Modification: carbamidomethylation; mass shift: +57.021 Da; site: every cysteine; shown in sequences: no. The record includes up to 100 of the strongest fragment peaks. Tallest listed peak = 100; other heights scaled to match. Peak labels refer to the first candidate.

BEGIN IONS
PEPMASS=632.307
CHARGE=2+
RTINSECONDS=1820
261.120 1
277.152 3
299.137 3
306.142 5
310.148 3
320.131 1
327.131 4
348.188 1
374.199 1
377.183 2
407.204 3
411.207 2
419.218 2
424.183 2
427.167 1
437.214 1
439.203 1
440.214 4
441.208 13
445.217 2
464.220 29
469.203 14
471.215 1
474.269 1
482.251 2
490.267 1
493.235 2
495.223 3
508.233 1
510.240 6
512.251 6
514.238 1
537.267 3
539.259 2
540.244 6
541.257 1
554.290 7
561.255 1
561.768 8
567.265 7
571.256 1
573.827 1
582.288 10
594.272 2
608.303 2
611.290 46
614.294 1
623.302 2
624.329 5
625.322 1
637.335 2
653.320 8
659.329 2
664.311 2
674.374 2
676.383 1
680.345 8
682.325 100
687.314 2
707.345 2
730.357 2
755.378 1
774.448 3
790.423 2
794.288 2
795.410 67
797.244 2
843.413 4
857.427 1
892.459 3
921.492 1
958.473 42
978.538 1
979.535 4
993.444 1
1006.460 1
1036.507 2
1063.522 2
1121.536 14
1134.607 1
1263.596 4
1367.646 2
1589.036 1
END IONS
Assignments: y3 +HGP at 310.148, y4 +P at 407.204, y5 +G at 464.220, y6 +F at 611.290, y7 +A at 682.325, y8 +I at 795.410, y9 +Y at 958.473, y10 +Y at 1121.536, b3 +AAY at 306.142, b4 +Y at 469.203, b5 +I at 582.288, b6 +A at 653.320, b10-H2O++ at 537.267, a4 at 441.208, a5 at 554.290, p-H2O++ at 623.302, internal-YI at 277.152, internal-YY-CO at 299.137, internal-YY at 327.131, internal-YIA at 348.188, internal-FGPH at 439.203, internal-YYI at 440.214
Top candidate: AAYYIAFGPHGP
Posterior probability: 99%
Cleavages seen: 8 of 11; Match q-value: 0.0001; From protein: Cytochrome c oxidase polypeptide V (PDIGIT_LOCUS4177, A0A9W4U897); Taxon: Periconia digitata; Measured neutral mass: 1262.599 Da; Order not shown by the fragments: H10-P12

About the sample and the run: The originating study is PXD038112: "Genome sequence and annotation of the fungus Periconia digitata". Sample species: Periconia digitata. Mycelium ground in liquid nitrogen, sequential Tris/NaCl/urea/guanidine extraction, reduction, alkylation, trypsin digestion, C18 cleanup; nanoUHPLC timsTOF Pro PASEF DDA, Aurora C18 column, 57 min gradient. Experimental condition: strain: Y3 (CNCM I-4278); material: mycelium. The protease here was trypsin. These spectra were measured on timsTOF Pro.